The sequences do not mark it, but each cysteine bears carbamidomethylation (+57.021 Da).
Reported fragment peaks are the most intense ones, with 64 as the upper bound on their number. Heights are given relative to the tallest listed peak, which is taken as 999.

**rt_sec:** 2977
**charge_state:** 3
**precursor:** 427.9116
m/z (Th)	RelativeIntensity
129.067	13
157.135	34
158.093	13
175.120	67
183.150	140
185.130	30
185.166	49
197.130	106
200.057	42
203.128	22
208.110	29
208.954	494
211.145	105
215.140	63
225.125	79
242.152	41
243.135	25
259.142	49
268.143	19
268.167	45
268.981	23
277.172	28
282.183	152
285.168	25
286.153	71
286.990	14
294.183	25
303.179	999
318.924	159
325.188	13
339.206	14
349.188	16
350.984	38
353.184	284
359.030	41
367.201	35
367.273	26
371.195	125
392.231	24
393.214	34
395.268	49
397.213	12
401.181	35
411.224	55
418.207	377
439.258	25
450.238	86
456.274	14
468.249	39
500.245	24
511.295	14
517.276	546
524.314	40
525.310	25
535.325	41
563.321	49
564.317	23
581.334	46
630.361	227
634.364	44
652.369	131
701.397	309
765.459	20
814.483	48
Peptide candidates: {"ELQPLAIVDQR": "99%"}
Mods: none; Calculated monoisotopic mass: 1280.7089 Da; Precursor error: +3.2 ppm; Matched intensity: 74%; Backbone bonds with an ion: 9 of 10; Protein: Gap junction alpha-1 protein (GJA1, P17302); Protein positions: 352-362; Taxon: Homo sapiens
Fragment annotation: 157.135: internal LA-CO | 158.093: y1-NH3 | 175.120: y1 | 183.150: internal PL-CO | 185.130: internal LA | 211.145: internal PL | 215.140: a2 | 225.125: b2-H2O | 242.152: internal LQ | 243.135: b2 | 259.142: y4^2 | 282.183: internal PLA | 285.168: y2-H2O | 286.153: y2-NH3 | 303.179: y2 | 339.206: internal LQP | 353.184: b3-H2O | 371.195: b3 | 395.268: internal PLAI | 401.181: y3-NH3 | 418.207: y3 | 450.238: b4-H2O | 456.274: y8^2 | 468.249: b4 | 500.245: y4-NH3 | 511.295: y9-H2O^2 | 517.276: y4 | 563.321: b5-H2O | 581.334: b5 | 630.361: y5 | 634.364: b6-H2O | 652.369: b6 | 701.397: y6 | 765.459: b7 | 814.483: y7

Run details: The sample originates from Homo sapiens. Frag. method: HCD.